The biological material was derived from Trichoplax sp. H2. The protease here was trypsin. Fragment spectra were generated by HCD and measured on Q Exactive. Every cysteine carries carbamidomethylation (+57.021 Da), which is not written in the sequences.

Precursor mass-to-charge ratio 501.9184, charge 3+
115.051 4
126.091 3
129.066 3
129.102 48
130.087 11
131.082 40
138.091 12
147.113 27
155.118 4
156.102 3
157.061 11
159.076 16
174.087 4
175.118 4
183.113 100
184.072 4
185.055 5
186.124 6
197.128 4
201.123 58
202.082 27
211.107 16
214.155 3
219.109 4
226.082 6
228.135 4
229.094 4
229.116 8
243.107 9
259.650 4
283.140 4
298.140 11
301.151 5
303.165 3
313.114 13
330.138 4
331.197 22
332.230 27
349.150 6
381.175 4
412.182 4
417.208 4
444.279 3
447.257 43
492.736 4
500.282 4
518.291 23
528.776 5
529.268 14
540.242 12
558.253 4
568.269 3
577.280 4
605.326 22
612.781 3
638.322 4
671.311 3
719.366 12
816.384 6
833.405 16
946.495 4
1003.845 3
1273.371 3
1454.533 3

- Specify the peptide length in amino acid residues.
  14 residues long.

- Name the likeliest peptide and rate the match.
  EVSNQLNNSAN(deam)GKK
ID confidence: firm
Could also be: none close

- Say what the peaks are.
  a2 at 201.12, y1-H2O at 129.10, y4 at 447.26, int(SA-CO) at 131.08, y3 at 332.23, int(SN) at 202.08, y1 at 147.11, y5 at 518.29, y6 at 605.33, b2-H2O at 211.11, y8 at 833.41, int(SA) at 159.08, y10-NH3(2+) at 529.27, y7 at 719.37, b5-H2O at 540.24, b3-H2O at 298.14, y1-NH3 at 130.09, int(NQ) at 243.11, b2 at 229.12, int(GK) at 186.12, y8-NH3 at 816.38, y10-H2O(2+) at 528.78, int(VSN) at 301.15, int(NN) at 229.09, int(VSN-H2O) at 283.14, y8(2+) at 417.21, int(SN-H2O) at 184.07, int(SN-CO) at 174.09, y9 at 946.50, y5(2+) at 259.65, y12(2+) at 638.32, b5 at 558.25, int(SNQ) at 330.14, int(LN) at 228.14, b4-H2O at 412.18, y6(2+) at 303.17

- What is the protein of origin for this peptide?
  Translocon-associated protein subunit gamma (TRIADDRAFT_57750, B3S0B2, Trichoplax adhaerens), residues 97 to 110.

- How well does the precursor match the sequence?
  Against the calculated m/z of 501.9181, the error is +0.6 ppm.

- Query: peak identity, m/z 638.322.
  The peak at m/z 638.322 is y12(2+): the last 12 residues (SNQLNNSANGKK), charge 2+.